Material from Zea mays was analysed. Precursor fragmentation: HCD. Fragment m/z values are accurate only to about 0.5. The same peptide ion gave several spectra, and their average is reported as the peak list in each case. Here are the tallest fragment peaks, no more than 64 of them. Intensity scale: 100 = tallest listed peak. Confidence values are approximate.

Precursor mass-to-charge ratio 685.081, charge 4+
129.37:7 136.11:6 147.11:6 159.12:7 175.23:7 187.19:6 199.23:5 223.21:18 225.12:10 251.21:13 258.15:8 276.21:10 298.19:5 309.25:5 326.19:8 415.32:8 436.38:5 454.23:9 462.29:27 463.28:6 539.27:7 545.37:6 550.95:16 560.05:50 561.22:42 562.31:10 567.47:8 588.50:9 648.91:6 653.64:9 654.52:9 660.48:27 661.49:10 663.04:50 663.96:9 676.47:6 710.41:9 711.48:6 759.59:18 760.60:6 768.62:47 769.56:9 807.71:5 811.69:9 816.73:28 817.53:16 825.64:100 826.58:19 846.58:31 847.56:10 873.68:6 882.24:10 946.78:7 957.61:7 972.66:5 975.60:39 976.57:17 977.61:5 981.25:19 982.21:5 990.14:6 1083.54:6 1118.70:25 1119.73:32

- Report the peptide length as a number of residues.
  25 residues long.

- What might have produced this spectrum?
  HSQTLGNGDREEPNNIESVVVGEEK - confident, 99%

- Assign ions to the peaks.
  m/z 147.11: y1
m/z 276.21: y2
m/z 462.29: y4
m/z 660.48: y6
m/z 846.58: y8
m/z 975.60: y9
m/z 225.12: b2
m/z 454.23: b4
m/z 567.47: b5
m/z 663.04: b12^2
m/z 768.62: b14^2
m/z 825.64: b15^2
m/z 550.95: b15^3
m/z 882.24: b16^2
m/z 588.50: b16^3
m/z 946.78: b17^2
m/z 990.14: b18^2
m/z 258.15: y2-H2O
m/z 957.61: y9-H2O
m/z 981.25: b18-H2O^2
m/z 710.41: a7
m/z 759.59: y7 or b14-H2O^2
m/z 463.28: y4 M+1
m/z 661.49: y6 M+1
m/z 847.56: y8 M+1
m/z 976.57: y9 M+1

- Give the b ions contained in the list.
  b2, b4, b5, b12, b14, b15, b16, b17 and b18.

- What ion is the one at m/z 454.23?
  Identity of m/z 454.23: b4 - the first 4 residues (HSQT), charge 1+.